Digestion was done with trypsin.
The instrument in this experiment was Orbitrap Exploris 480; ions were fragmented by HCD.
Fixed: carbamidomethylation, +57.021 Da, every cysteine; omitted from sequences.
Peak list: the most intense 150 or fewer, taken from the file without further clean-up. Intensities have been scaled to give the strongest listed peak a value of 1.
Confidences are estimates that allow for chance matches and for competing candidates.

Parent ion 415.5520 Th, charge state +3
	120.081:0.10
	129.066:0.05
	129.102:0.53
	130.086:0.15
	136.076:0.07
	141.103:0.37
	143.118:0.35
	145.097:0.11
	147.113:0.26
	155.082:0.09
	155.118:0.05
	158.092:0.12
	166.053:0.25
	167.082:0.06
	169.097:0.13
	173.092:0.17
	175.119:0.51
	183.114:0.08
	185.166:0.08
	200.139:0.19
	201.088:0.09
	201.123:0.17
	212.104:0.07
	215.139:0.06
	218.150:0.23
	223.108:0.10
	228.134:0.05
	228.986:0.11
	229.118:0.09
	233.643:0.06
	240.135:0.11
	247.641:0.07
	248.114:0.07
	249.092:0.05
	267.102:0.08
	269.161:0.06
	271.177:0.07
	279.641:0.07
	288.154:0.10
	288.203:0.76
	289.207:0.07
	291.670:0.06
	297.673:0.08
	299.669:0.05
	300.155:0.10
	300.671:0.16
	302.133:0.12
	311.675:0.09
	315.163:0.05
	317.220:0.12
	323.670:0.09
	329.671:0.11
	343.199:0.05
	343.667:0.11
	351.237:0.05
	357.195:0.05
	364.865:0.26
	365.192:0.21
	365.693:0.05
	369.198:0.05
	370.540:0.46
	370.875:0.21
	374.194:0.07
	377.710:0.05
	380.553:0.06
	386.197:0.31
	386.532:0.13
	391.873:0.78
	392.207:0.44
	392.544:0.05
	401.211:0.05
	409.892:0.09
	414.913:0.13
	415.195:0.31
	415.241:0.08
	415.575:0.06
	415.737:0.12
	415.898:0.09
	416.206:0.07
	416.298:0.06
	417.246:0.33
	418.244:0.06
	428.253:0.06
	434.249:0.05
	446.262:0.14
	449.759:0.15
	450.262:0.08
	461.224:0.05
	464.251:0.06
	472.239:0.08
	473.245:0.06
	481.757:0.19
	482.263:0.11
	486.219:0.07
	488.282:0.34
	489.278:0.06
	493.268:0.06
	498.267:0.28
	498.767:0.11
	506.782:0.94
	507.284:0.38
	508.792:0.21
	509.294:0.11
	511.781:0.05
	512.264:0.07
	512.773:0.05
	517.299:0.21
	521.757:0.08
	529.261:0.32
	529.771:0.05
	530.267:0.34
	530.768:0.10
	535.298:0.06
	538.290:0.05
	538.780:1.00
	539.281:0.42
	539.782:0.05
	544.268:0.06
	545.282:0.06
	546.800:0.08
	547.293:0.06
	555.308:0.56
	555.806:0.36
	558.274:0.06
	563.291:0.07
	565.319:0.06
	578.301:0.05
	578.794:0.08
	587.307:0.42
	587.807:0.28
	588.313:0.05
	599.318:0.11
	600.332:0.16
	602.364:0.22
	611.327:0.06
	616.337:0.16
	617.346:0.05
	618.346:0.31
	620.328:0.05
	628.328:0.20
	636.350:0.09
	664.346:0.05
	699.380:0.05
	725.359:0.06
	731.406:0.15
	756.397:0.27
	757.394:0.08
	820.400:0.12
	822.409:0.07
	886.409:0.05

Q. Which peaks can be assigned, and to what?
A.
  141.103 a2
  158.092 y1-NH3
  169.097 b2
  175.119 y1
  271.177 y2-NH3
  288.203 y2
  289.207 y2 iso1
  299.669 y5-H2O 2+
  391.873 y10 3+
  392.207 y10 3+ iso1
  392.544 y10 3+ iso2
  417.246 y3
  449.759 y8-CH4SO 2+
  450.262 y8-CH4SO 2+ iso1
  481.757 y8 2+
  482.263 y8 2+ iso1
  488.282 y4
  506.782 y9-CH4SO 2+
  507.284 y9-CH4SO 2+ iso1
  529.771 y9-H2O 2+
  530.267 y9-NH3 2+
  530.768 y9-NH3 2+ iso1
  538.780 y9 2+
  539.281 y9 2+ iso1
  539.782 y9 2+ iso2
  555.308 y10-CH4SO 2+
  555.806 y10-CH4SO 2+ iso1
  558.274 int(PNK[+14.0157]GM[+15.9949])
  578.301 y10-H2O 2+
  578.794 y10-NH3 2+
  587.307 y10 2+
  587.807 y10 2+ iso1
  588.313 y10 2+ iso2
  599.318 y5-NH3
  616.337 y5
  617.346 y5 iso1
  699.380 y6-CH4SO
  756.397 y7-CH4SO
  757.394 y7-CH4SO iso1
  820.400 y7

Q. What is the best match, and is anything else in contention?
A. APNK[+14.0157]GM[+15.9949]QAEIR (prob. 90%)